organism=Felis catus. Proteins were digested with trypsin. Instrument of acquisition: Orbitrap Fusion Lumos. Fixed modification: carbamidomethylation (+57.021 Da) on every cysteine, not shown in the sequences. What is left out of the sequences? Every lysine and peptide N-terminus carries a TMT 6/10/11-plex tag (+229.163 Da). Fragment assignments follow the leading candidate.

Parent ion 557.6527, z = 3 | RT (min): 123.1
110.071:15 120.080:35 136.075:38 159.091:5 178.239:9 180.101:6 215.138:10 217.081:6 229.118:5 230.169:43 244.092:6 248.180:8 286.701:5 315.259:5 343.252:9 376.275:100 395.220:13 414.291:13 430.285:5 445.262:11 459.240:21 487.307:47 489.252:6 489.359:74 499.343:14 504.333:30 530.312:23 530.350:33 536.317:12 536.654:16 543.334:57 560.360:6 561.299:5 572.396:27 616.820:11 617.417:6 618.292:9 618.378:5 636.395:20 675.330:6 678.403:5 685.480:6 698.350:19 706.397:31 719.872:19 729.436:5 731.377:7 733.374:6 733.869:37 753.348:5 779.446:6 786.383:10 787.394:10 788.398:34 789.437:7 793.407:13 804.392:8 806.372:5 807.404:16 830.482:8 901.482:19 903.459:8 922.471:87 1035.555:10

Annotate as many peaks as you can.
376.275 y1 +K
489.359 y2 +L
636.395 y3 +M[+15.9949]
343.252 b1 +L
414.291 b2 +A
543.334 b3 +E
706.397 b4 +Y
922.471 b6 +TD
1035.555 b7 +L
572.396 y3-CH4SO
685.480 y4-CH4SO
789.437 b5-H2O
315.259 a1
678.403 a4
536.317 precursor-CH4SO 3+
136.075 Imm-Y
230.169 cleaved tag
536.654 precursor-CH4SO 3+ isotope

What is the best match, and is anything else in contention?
{"LAEYTDLM[+15.9949]LK": "99%"}

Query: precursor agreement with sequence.
Calculated m/z: 557.6528; error: -0.2 ppm.

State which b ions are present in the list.
b1, b2, b3, b4, b6 and b7.

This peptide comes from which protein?
Calbindin (CALB1, A0ABI7YP69), residues 153 to 162.